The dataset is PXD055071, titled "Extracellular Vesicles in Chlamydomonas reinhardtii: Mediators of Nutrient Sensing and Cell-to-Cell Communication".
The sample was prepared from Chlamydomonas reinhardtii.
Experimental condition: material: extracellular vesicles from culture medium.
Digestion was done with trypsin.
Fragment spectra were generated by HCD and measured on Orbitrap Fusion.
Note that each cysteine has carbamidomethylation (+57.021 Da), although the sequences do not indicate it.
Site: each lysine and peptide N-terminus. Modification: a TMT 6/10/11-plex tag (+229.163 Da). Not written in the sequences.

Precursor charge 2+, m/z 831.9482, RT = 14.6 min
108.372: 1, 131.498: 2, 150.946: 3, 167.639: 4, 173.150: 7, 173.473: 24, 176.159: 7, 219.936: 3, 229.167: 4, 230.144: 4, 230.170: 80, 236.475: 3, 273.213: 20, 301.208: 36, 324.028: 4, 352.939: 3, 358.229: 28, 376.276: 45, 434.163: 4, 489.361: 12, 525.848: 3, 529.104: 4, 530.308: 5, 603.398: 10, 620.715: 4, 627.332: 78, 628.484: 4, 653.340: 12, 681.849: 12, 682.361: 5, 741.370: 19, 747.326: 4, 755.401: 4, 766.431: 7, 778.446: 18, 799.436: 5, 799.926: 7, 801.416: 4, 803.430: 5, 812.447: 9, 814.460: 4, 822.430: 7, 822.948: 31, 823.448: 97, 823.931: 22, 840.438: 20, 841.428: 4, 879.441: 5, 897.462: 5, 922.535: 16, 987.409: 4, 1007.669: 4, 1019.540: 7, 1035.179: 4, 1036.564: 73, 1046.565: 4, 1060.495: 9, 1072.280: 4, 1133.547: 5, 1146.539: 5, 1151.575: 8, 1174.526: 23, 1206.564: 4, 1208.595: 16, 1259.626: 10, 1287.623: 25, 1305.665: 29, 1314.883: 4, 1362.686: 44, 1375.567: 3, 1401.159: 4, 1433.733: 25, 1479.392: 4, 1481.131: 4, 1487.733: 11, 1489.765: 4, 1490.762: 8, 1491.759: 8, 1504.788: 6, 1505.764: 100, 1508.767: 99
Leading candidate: AGPGDNVGM[Dioxidation]NIK 0.90
Calculated mass: 1661.8813 Da
Precursor error: +0.4 ppm
Share of listed intensity explained: 62%
Bonds covered: 11 of 11
Precursor neutral mass: 1661.882 Da
Interpreted peaks: whole tag 230.170, a(1) 273.213, b(1) 301.208, b(2) 358.229, y(1) 376.276, y(2) 489.361, y(3) 603.398, b(5) 627.332, y(10)^2 653.340, y(11)^2 681.849, b(6) 741.370, y(4) 766.431, a(7) 812.447, b(7)-H2O 822.430, precursor-H2O^2 822.948, y(5) 823.448, b(7) 840.438, b(8)-H2O 879.441, b(8) 897.462, y(6) 922.535, y(7)-NH3 1019.540, y(7) 1036.564, b(9) 1060.495, a(10) 1146.539, y(8) 1151.575, b(10) 1174.526, y(9) 1208.595, a(11) 1259.626, b(11) 1287.623, y(10) 1305.665, y(11) 1362.686